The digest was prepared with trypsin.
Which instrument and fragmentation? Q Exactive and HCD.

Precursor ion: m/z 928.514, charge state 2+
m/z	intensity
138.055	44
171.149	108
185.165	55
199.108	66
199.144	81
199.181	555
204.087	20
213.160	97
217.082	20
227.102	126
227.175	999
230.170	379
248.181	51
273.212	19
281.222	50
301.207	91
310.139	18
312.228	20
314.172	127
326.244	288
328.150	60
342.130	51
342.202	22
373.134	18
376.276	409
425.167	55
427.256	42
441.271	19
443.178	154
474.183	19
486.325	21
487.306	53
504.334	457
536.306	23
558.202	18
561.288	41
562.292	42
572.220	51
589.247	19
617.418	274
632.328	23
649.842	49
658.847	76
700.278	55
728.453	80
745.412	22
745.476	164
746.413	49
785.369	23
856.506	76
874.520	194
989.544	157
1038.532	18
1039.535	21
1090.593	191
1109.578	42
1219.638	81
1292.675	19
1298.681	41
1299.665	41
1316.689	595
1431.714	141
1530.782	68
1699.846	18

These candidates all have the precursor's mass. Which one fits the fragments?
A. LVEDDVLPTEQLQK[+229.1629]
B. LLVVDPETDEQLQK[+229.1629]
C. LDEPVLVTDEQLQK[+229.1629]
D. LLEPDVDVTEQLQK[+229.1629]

Select B (LLVVDPETDEQLQK[+229.1629]). The b and y ion matches total 7 for A, 14 for B, 7 for C and 6 for D.

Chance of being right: 99%
Peaks accounted for:
ion	m/z
y1	376.276
y2	504.334
y3	617.418
y4	745.476
y5	874.520
y6	989.544
y7	1090.593
y8	1219.638
y9	1316.689
y9++	658.847
y10	1431.714
y11	1530.782
b2	227.175
b3	326.244
y2-H2O	486.325
y2-NH3	487.306
y4-NH3	728.453
y5-H2O	856.506
y9-H2O	1298.681
y9-NH3	1299.665
y9-H2O++	649.842
a2	199.181
internal-VV-CO	171.149
internal-LV-CO	185.165
internal-PE-CO	199.108
internal-VV	199.144
internal-LV	213.160
internal-TD	217.082
internal-PE	227.102
internal-PET-H2O	310.139
internal-LVV	312.228
internal-VVD	314.172
internal-PET	328.150
internal-DPE	342.130
internal-DEQ	373.134
internal-LVVD	427.256
internal-DPET	443.178
internal-TDEQ	474.183
internal-PETDE	572.220
internal-PETDEQ	700.278
whole tag	230.170